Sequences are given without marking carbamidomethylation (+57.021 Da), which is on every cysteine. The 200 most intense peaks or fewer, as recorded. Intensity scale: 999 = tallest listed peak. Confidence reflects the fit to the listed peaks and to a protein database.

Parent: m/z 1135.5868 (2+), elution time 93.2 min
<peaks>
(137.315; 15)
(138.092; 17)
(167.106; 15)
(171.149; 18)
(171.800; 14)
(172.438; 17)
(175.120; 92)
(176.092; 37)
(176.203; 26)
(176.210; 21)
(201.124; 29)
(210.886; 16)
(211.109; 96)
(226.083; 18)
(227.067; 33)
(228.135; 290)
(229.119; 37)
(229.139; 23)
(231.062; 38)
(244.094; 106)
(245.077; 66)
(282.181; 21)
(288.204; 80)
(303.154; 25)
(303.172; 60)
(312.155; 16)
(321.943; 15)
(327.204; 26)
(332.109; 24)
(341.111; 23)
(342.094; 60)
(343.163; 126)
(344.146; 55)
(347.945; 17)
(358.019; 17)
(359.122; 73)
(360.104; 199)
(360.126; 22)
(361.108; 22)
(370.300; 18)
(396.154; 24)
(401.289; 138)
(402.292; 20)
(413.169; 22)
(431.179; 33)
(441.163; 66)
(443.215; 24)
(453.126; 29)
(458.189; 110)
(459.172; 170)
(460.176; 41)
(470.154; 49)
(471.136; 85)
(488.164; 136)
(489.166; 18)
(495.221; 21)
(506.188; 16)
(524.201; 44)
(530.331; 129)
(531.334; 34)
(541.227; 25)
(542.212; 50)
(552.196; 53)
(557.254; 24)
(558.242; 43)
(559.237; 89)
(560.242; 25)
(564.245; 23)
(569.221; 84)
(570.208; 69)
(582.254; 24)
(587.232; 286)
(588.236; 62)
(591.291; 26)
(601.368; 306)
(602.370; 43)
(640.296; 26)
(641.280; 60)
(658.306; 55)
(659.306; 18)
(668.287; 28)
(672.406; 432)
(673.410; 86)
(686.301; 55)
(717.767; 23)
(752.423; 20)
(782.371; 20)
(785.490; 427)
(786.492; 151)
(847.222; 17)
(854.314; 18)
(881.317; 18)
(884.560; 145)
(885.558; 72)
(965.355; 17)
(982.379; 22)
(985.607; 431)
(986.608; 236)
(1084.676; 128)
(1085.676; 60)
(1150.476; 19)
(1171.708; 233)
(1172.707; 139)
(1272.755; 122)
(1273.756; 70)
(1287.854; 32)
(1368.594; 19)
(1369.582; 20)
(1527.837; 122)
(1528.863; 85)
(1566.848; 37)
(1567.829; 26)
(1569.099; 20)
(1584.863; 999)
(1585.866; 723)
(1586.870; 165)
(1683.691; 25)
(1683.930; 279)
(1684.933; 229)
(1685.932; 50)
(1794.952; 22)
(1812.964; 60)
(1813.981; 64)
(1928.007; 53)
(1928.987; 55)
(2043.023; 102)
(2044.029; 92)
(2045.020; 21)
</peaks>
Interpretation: VQDDEVGDGT(-h2o)TSVTVLAAELLR (0.50); else VQDDEVGD(-h2o)GTTSVTVLAAELLR (0.40)
The fragments leave the site open.
Organism: Homo sapiens
Peaks accounted for under the best match:
m/z 175.120: y1
m/z 201.124: int VT
m/z 211.109: b2-NH3
m/z 227.067: int DE-H2O
m/z 228.135: b2
m/z 229.119: int EV
m/z 229.139: b2 iso1
m/z 231.062: int DD
m/z 244.094: int QD
m/z 245.077: int DE
m/z 288.204: y2
m/z 342.094: int DDE-H2O
m/z 343.163: b3
m/z 344.146: int DEV
m/z 359.122: int QDD
m/z 360.104: int DDE
m/z 360.126: int QDD iso1
m/z 361.108: int DDE iso1
m/z 401.289: y3
m/z 402.292: y3 iso1
m/z 441.163: b4-NH3
m/z 458.189: b4
m/z 459.172: int DDEV
m/z 460.176: int DDEV iso1
m/z 488.164: int QDDE
m/z 489.166: int QDDE iso1
m/z 530.331: y4
m/z 531.334: y4 iso1
m/z 559.237: a5
m/z 560.242: a5 iso1
m/z 569.221: b5-H2O
m/z 570.208: b5-NH3
m/z 587.232: b5
m/z 588.236: b5 iso1
m/z 601.368: y5
m/z 602.370: y5 iso1
m/z 658.306: a6
m/z 659.306: a6 iso1
m/z 668.287: b6-H2O
m/z 672.406: y6
m/z 673.410: y6 iso1
m/z 686.301: b6
m/z 785.490: y7
m/z 786.492: y7 iso1
m/z 884.560: y8
m/z 885.558: y8 iso1
m/z 985.607: y9
m/z 986.608: y9 iso1
m/z 1084.676: y10
m/z 1085.676: y10 iso1
m/z 1171.708: y11
m/z 1172.707: y11 iso1
m/z 1272.755: y12
m/z 1273.756: y12 iso1
m/z 1368.594: b14-H2O
m/z 1369.582: b14-NH3
m/z 1527.837: y15
m/z 1566.848: y16-H2O
m/z 1567.829: y16-NH3
m/z 1584.863: y16
m/z 1585.866: y16 iso1
m/z 1586.870: y16 iso2
m/z 1683.930: y17
m/z 1684.933: y17 iso1
m/z 1685.932: y17 iso2
m/z 1794.952: y18-H2O
m/z 1812.964: y18
m/z 1813.981: y18 iso1
m/z 1928.007: y19
m/z 2043.023: y20
m/z 2044.029: y20 iso1
m/z 2045.020: y20 iso2

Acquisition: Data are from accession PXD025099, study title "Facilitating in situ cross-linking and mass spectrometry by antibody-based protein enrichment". Taxon: Homo sapiens. Experimental condition: material: cells; treatment: in situ cross-linking with DSS; extract: anti-CCT antibody immunoprecipitation. The peptides result from digestion with trypsin. The instrument in this experiment was Q Exactive HF; ions were fragmented by HCD.